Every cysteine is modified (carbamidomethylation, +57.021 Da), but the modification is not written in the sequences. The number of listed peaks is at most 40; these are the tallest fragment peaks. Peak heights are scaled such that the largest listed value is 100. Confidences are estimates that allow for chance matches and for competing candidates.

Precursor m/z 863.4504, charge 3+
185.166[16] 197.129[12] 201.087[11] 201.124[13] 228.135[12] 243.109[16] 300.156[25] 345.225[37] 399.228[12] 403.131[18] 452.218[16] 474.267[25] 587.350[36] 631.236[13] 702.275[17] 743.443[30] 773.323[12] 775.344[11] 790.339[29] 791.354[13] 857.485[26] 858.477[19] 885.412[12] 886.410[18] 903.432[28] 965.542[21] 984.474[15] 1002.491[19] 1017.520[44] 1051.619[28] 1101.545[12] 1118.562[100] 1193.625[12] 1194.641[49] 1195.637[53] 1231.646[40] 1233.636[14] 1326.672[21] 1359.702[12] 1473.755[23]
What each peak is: 345.225 = y3, 474.267 = y4, 587.350 = y5, 743.443 = y7, 857.485 = y8, 1017.520 = y9, 1118.562 = y10, 1231.646 = y11, 1359.702 = y12, 1473.755 = y13, 790.339 = b8, 903.432 = b9, 1002.491 = b10, 1101.545 = y10-NH3, 403.131 = b4-NH3, 631.236 = b6-NH3, 702.275 = b7-NH3, 885.412 = b9-H2O, 984.474 = b10-H2O, 228.135 = int. LN, 243.109 = int. NQ, 300.156 = int. IDA
Peptide call: QSGM[Oxidation]IDAALVLNQLTCNGVLEGIR
Assignment confidence: confident
Formula: C108H186N32O37S2 | Share of listed intensity explained: 63% | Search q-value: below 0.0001 | Precursor neutral mass: 2587.329 Da | Stretches of unproven order: Q1-A8, G18-V19, G22-R24

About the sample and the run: Protein digestion was performed with trypsin. The experiment used HCD for fragmentation.